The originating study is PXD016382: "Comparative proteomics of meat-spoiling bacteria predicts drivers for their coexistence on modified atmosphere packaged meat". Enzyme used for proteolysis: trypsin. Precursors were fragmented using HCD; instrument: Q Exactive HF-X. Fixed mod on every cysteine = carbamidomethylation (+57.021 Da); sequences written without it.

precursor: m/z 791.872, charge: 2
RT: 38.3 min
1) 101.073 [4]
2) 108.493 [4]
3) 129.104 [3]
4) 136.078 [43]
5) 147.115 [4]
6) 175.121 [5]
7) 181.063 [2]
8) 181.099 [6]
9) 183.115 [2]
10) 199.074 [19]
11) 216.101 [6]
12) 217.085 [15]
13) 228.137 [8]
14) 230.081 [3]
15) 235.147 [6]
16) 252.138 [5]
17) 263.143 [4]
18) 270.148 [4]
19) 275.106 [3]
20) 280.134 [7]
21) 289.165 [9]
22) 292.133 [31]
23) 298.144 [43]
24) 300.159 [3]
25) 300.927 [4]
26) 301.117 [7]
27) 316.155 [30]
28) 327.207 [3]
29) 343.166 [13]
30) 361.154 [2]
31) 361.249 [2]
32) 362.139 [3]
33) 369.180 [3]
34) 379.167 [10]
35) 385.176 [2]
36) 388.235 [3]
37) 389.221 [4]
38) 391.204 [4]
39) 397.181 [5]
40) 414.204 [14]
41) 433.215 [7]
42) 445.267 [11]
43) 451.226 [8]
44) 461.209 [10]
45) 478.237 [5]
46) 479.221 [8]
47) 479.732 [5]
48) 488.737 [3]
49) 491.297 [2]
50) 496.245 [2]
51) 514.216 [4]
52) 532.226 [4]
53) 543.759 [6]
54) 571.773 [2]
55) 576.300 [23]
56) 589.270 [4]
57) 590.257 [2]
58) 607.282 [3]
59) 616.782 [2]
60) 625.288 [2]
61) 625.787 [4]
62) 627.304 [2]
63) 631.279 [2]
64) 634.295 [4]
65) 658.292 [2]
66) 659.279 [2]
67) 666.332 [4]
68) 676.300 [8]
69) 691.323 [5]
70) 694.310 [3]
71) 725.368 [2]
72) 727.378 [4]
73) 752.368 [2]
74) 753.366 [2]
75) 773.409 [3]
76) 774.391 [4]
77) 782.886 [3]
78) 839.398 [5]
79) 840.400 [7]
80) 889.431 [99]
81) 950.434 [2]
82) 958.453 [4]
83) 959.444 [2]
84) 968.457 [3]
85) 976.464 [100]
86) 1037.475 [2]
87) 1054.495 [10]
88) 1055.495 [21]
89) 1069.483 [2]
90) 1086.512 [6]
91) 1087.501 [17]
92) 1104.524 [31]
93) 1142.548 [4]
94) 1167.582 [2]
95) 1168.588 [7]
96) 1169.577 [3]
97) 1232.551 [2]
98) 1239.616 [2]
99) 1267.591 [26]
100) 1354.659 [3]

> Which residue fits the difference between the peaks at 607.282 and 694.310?
Taking the difference yields 87.028, in agreement with serine (S), residue mass 87.032.

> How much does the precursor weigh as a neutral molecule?
Take the m/z, subtract 1.00728, multiply what remains by 2, and you get 1581.729 Da.

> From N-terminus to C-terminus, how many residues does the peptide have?
Its length is 14 residues.

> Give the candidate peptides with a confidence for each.
ESVYQSPTDMGVNR 0.99

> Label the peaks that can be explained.
101.073,immonium Q
136.078,immonium Y
175.121,y1
199.074,b2-H2O
216.101,internal QS
217.085,b2
235.147,internal VY-CO
263.143,internal VY
289.165,y2
292.133,internal YQ
298.144,b3-H2O
316.155,b3
361.154,internal YQS-H2O
379.167,internal YQS
388.235,y3
391.204,internal VYQ
451.226,a4
461.209,b4-H2O
478.237,internal SVYQ
479.221,b4
479.732,y9-H2O++
488.737,y9++
543.759,y10-H2O++
576.300,y5
589.270,b5-H2O
590.257,b5-NH3
607.282,b5
625.288,y11-H2O++
625.787,y11-NH3++
634.295,y11++
676.300,b6-H2O
691.323,y6
694.310,b6
889.431,y8
958.453,y9-H2O
959.444,y9-NH3
976.464,y9
1086.512,y10-H2O
1087.501,y10-NH3
1104.524,y10
1267.591,y11
Apparently also in the isolation window: LNDAISQSSFENQK (2+, m/z 790.89): y1 147.115, b2 228.137, b3 343.166, y3 389.221, b4 414.204, y6 752.368, y7 839.398, y9 1054.495, y10 1167.582